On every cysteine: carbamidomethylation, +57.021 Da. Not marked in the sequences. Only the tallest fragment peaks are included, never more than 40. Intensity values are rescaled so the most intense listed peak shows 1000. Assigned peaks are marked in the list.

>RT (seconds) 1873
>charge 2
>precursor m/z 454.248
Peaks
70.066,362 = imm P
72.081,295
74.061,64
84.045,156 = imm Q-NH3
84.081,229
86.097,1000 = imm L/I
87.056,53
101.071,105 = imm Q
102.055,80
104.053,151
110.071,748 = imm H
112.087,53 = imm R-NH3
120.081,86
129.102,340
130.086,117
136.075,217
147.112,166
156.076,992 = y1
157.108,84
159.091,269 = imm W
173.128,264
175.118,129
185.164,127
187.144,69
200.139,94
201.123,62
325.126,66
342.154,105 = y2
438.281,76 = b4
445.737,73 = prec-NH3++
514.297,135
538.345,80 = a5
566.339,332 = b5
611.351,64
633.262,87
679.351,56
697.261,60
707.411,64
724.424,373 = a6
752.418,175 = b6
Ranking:
#1 RPIAQWH (prob. 0.80)
#2 something else (prob. 0.20)
Measured neutral mass: 906.481 Da

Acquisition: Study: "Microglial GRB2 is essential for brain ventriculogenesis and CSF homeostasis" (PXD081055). The sample derives from Mus musculus. The proteins had been digested by trypsin. MS2 spectra: HCD, acquired on Q Exactive Plus.